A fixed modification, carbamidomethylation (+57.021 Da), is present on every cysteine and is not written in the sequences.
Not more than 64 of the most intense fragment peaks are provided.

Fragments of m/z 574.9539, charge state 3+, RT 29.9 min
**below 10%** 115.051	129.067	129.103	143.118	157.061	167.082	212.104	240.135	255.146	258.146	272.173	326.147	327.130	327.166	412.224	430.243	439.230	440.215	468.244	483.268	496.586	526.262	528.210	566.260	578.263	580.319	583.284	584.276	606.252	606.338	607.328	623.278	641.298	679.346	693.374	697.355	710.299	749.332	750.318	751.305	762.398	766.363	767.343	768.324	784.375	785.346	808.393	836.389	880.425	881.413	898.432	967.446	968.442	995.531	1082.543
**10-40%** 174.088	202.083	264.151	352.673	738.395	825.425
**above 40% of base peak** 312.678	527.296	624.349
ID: NSPNN(+0.98)ISGISNPPGTPR [toss-up, 60%]; alternatively NSPN(+0.98)NISGISNPPGTPR [long shot, 35%]
Same sequence; the site is what is uncertain.
Protein's organism: Homo sapiens | Neutral mass: 1721.840 Da
Ion assignments (top candidate): {"624.349": "y6", "527.296": "y5", "312.678": "y6^2+", "202.083": "b2", "825.425": "y8", "174.088": "a2", "738.395": "y7", "264.151": "y5^2+", "327.130": "internal-PNN(+0.98)", "768.324": "b8-NH3", "767.343": "b8-H2O", "785.346": "b8", "430.243": "y4", "881.413": "b9-NH3", "898.432": "b9", "272.173": "y2", "641.298": "b6", "440.215": "internal-PNN(+0.98)I", "212.104": "internal-PN", "623.278": "b6-H2O", "606.338": "y6-H2O", "412.224": "internal-ISNP", "607.328": "y6-NH3", "880.425": "b9-H2O", "255.146": "y2-NH3", "240.135": "internal-ISG-H2O", "968.442": "b10-NH3", "528.210": "b5", "995.531": "y10", "258.146": "internal-ISG", "808.393": "y8-NH3", "967.446": "b10-H2O"}

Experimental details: Source organism: Homo sapiens. Digestion: trypsin. Fragmentation = HCD.